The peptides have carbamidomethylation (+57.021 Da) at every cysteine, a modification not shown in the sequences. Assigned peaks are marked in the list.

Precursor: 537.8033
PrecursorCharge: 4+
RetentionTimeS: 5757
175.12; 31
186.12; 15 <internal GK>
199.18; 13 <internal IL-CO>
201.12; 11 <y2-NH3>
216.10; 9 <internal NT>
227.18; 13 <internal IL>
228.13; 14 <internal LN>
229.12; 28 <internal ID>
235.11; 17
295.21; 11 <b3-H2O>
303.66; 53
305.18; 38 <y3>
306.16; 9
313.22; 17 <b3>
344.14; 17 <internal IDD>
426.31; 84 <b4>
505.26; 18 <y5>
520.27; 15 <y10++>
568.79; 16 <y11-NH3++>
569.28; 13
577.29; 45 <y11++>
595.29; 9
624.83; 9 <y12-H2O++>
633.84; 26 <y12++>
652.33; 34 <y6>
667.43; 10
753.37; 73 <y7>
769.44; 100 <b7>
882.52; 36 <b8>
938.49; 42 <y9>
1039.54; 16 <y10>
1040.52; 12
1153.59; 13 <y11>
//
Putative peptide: KAILIDDILNTGKTFAESAK
Probability correct: 0.99
Competing matches: none in contention
Elemental formula: C96H162N24O31
Theoretical neutral mass: 2147.1838 Da
Measured neutral mass: 2147.184 Da

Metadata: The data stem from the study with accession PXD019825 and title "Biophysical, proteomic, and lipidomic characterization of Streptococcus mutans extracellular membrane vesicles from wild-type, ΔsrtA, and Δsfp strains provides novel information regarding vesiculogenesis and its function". The sample material stems from Streptococcus mutans serotype C. Digest: trypsin. The experiment used Q Exactive HF as its mass spectrometer.